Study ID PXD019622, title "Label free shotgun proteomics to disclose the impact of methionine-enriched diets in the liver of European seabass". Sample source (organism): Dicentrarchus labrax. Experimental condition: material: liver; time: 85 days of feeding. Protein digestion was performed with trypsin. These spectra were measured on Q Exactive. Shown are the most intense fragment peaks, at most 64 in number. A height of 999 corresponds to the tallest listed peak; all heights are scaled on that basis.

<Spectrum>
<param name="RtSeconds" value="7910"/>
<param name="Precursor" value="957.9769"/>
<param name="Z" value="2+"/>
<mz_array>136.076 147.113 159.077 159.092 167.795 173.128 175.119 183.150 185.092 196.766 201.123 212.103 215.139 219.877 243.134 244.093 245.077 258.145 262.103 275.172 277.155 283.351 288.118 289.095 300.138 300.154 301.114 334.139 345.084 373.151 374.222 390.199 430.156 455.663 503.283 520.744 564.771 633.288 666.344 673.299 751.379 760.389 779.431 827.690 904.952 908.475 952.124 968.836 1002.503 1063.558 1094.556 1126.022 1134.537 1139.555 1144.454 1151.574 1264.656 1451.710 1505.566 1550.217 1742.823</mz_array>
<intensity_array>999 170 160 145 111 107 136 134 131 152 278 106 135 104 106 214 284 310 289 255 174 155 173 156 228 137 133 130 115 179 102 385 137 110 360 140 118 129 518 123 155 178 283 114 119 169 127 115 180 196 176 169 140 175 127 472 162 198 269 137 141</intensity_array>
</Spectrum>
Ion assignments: immonium Y at 136.076, y1 at 147.113, int. TG at 159.077, immonium W at 159.092, a2 at 173.128, b2 at 201.123, int. EL-CO at 215.139, int. EL at 243.134, int. DQ at 244.093, y2-NH3 at 258.145, y2 at 275.172, int. LY at 277.155, int. TGE at 288.118, int. GEL at 300.154, int. GWE at 373.151, y3 at 390.199, y4 at 503.283, b6-H2O at 633.288, y5 at 666.344, y6 at 779.431, y7 at 908.475, y8 at 1094.556, y9-NH3 at 1134.537, y9 at 1151.574, y10 at 1264.656
Best hit: ISYTGELGWELYIDQK
Confidence: 99%
Mods: none | Molecular formula: C89H131N19O28 | Monoisotopic mass: 1913.9411 Da | Bond coverage: 11 of 15 | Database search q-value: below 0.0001 | Observed mass: 1913.939 Da | Stretches of unproven order: I1-S2, Y3-E6